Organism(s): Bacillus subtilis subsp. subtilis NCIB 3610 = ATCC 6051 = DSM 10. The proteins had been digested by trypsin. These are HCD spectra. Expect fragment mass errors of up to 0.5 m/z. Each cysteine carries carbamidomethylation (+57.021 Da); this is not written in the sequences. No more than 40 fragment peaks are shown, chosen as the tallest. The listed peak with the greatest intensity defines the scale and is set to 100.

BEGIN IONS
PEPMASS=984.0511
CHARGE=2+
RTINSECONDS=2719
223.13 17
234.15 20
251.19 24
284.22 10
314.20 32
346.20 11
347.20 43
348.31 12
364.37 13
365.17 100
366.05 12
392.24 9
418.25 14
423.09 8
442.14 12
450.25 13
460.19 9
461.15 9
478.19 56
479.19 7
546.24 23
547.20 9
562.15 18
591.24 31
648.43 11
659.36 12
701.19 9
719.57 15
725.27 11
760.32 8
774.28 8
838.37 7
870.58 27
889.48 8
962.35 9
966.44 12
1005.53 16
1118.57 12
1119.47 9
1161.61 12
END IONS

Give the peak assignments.
234.15	y2 +SK
347.20	y3 +L
418.25	y4 +A
546.24	y6 +GA
659.36	y7 +L
760.32	y8 +T
1005.53	y11 +GTS
1161.61	y13 +GV
870.58	y19 2+
365.17	b3 +NIH
478.19	b4 +I
591.24	b5 +L
648.43	b6 +G
460.19	b4-H2O
450.25	a4
366.05	b3 isotope
479.19	b4 isotope
547.20	y6 isotope

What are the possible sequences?
NIHILGASGVGTSTLGAALSK [very strong]

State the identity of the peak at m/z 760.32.
m/z: 760.32 | Ion: y8 | Description: the last 8 residues (TLGAALSK), charge 1+